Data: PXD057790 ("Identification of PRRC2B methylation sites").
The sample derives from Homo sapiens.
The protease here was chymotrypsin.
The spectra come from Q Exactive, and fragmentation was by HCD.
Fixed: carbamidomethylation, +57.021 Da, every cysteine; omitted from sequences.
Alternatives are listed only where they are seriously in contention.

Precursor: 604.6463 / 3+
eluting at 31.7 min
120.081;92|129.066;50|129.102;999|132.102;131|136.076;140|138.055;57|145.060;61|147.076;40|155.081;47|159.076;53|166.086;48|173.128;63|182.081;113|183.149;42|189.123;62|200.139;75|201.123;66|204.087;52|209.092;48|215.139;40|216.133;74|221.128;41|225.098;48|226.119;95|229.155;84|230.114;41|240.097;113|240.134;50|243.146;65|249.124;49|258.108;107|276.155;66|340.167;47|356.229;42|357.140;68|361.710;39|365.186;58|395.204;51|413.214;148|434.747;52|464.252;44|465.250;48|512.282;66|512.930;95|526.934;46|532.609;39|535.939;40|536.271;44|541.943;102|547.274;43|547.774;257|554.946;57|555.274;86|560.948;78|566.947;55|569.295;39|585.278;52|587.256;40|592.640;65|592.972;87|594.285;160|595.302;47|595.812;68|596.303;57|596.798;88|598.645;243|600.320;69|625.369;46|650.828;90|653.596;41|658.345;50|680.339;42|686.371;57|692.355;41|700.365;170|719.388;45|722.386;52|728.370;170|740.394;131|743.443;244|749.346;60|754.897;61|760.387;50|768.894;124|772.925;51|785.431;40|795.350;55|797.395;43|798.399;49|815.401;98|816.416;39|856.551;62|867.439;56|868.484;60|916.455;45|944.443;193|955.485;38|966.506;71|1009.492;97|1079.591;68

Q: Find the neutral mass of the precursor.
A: Applying (m/z − 1.00728) × 3 yields 1810.917 Da.

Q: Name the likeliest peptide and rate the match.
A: QDRISGASEKDIVHSGL (confidence 0.98)

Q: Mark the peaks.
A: y_1 at 132.102 | y_2 at 189.123 | y_3 at 276.155 | y_4-H2O at 395.204 | y_4 at 413.214 | y_8++ at 434.747 | y_5 at 512.282 | y_11-H2O++ at 569.295 | b_11-H2O++ at 585.278 | b_11++ at 594.285 | precursor-H2O+++ at 598.645 | y_6 at 625.369 | b_12++ at 650.828 | b_13++ at 700.365 | y_7-H2O at 722.386 | b_7 at 728.370 | y_7 at 740.394 | b_14++ at 768.894 | b_8-H2O at 797.395 | b_8 at 815.401 | y_8 at 868.484 | a_9 at 916.455 | b_9 at 944.443

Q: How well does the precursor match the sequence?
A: theoretical_mz=604.6464; error=-0.1 ppm.

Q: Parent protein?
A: Glutamate dehydrogenase 1, mitochondrial (GLUD1, P00367), residues 494 to 510.